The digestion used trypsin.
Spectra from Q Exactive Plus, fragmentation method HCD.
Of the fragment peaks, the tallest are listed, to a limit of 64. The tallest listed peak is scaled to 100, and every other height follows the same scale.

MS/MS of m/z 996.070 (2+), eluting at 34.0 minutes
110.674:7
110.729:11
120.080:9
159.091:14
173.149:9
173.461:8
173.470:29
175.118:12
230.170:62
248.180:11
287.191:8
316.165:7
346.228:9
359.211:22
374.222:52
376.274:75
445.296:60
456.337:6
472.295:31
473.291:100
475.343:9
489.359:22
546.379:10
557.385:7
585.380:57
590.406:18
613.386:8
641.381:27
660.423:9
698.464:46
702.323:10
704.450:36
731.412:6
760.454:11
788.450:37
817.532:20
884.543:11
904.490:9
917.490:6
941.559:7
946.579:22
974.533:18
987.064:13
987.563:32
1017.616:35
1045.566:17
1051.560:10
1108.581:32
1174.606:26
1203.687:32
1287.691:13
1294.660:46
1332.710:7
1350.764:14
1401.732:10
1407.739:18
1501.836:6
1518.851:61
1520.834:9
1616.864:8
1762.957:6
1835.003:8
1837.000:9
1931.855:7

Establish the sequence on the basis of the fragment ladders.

Taking the precursor at m/z 996.070 with its charge of 2+, we get a neutral mass of 1990.125 Da.

We read the y series from the C-terminus, starting from water plus a proton (19.018):
y1 376.274: +357.256 = K(+229.16)
y2 489.359: +113.085 = L/I
y3 590.406: +101.047 = T
y4 704.450: +114.044 = N
y5 817.532: +113.082 = L/I
y6 946.579: +129.047 = E
y7 1017.616: +71.037 = A
y8 1203.687: +186.071 = W
y9 1350.764: +147.077 = F
y11 1518.851: +168.087 = maybe A + P; order not shown
Difference between MH+ and the last y ion: 472.28 = maybe G + W, or R + S, after taking off the terminal +229.16; order not shown

Here is the b series, read from the N-terminus and starting from a proton (1.007):
b1 287.191: +286.184 = G with the terminal +229.16
b2 374.222: +87.031 = S
b3 473.291: +99.069 = V
b5 641.381: +168.090 = maybe A + P; order not shown
b6 788.450: +147.069 = F
b7 974.533: +186.083 = W
b8 1045.566: +71.033 = A
b9 1174.606: +129.040 = E
b10 1287.691: +113.085 = L/I
b11 1401.732: +114.041 = N
From the last b ion to the whole peptide (MH+ - H2O): 571.39 = a gap that this step does not resolve

Partial sequence: (+229.16)-GSV[168.090 Da]FWAELNTLK(+229.16). L stands for leucine or isoleucine, which have the same mass.

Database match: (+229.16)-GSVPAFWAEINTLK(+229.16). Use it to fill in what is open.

PA accounts for the 168.090 gap (calc. 168.090).
The peptide's calculated mass is 1990.129 Da.

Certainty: 99%
Fragment assignments: 376.274 y1; 489.359 y2; 590.406 y3; 704.450 y4; 817.532 y5; 946.579 y6; 1017.616 y7; 1203.687 y8; 1350.764 y9; 1518.851 y11; 287.191 b1; 374.222 b2; 473.291 b3; 641.381 b5; 788.450 b6; 974.533 b7; 1045.566 b8; 1174.606 b9; 1287.691 b10; 1401.732 b11; 346.228 a2; 445.296 a3; 613.386 a5; 760.454 a6; 987.064 precursor-H2O++; 987.563 precursor-NH3++; 316.165 PAF internal; 702.323 PAFWAE internal; 120.080 F immonium; 159.091 W immonium; 230.170 cleaved tag